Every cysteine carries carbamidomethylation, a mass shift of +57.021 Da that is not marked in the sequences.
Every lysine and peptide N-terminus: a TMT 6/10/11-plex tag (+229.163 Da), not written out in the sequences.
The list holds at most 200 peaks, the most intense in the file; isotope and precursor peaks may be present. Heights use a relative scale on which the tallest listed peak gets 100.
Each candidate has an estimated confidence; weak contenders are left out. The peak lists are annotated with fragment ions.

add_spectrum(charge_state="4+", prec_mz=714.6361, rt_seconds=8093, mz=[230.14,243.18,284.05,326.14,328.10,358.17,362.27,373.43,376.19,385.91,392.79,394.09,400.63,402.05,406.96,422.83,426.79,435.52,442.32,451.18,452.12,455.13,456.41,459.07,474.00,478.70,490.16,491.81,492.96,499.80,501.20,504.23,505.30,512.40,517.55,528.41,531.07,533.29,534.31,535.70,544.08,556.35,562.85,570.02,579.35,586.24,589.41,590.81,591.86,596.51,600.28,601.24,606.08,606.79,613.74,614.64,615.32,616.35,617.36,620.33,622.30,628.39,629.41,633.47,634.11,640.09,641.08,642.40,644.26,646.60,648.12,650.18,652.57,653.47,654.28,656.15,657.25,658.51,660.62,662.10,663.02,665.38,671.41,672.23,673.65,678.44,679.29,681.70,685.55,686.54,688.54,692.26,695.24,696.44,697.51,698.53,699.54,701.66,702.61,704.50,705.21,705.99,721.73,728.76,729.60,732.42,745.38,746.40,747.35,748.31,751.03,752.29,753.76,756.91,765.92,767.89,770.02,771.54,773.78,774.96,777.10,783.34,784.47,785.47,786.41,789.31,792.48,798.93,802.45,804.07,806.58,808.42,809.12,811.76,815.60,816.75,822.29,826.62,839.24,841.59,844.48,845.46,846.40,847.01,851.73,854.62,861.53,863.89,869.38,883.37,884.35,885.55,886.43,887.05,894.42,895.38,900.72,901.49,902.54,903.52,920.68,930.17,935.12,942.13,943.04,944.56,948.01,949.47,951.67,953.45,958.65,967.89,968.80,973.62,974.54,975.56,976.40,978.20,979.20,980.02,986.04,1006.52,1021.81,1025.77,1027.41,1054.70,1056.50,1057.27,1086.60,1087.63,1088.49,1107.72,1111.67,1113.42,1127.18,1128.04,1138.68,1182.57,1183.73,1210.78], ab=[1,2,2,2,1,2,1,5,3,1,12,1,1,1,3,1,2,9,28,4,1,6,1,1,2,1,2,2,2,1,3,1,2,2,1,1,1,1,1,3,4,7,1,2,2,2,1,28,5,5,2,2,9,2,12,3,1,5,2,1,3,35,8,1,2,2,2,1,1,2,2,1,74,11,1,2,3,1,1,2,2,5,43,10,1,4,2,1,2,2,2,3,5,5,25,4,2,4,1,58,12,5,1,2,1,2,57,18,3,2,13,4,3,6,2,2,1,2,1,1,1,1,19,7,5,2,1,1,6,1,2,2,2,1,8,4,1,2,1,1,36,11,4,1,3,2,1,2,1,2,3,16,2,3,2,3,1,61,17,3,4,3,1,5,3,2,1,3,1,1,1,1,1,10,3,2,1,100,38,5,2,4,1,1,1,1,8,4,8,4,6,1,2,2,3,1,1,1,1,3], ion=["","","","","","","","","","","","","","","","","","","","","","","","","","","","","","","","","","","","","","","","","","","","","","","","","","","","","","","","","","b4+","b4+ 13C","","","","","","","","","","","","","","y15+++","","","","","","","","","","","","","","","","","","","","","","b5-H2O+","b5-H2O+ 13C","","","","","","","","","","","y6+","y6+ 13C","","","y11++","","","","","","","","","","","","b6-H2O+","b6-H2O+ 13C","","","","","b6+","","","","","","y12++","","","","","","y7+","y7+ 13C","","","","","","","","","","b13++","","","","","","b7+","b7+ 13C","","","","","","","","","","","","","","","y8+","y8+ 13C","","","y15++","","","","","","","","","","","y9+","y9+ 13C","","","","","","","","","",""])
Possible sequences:
1. GDVDVSVPEVEGKLEVPDMNIR	0.99
Modifications: only the fixed ones | Elemental formula: C118[13C]8H209N29[15N]2O41S | Calculated mass: 2854.5152 Da | Backbone bonds with an ion: 9 of 21 | Organism: Homo sapiens | Stretches of unproven order: G1-D4, V5-S6, P8-V10, G12-K13, P17-R22

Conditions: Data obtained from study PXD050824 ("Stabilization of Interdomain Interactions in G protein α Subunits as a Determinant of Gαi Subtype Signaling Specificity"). Species: Homo sapiens. The proteins underwent trypsin digestion. Instrument = Orbitrap Fusion; fragmentation = CID. Fragment tolerance: 0.5 m/z.